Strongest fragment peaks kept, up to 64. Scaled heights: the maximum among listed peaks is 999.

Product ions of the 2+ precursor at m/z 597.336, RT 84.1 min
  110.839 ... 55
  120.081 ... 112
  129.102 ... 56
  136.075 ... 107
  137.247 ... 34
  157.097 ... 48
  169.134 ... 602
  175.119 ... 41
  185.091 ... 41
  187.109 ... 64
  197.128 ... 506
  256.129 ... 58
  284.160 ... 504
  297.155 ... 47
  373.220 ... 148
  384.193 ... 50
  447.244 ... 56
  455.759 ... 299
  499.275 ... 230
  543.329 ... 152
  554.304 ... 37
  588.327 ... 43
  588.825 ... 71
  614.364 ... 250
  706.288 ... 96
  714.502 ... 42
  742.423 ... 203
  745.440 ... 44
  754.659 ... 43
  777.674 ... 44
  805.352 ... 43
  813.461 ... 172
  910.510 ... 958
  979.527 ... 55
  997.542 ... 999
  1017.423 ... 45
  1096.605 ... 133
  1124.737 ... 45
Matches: {"PVSPAQAGLPTR": "firm"}
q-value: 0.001
Taxon: Mus musculus
Residues the ladder does not order: G8-L9, P10-T11
Fragment assignments: {"997.542": "y10", "910.510": "y9", "169.134": "a2", "197.128": "b2", "284.160": "b3", "455.759": "y9++", "614.364": "y6", "499.275": "y10++", "742.423": "y7", "813.461": "y8", "543.329": "y5", "373.220": "y3", "1096.605": "y11", "588.825": "prec-NH3++", "187.109": "internal VS", "256.129": "internal SPA", "447.244": "y9-NH3++", "979.527": "y10-H2O", "157.097": "internal SP-CO", "297.155": "internal PAQ", "588.327": "prec-H2O++", "185.091": "internal SP", "175.119": "y1"}

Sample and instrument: Species sampled: Mus musculus. Experimental condition: material: primary myoblasts; genotype: floxed control (Tnf flox); time: 2 days differentiation; extract: nuclear protein fraction. The sample was digested using trypsin. Fragmentation by HCD; spectra measured on Orbitrap Exploris 480.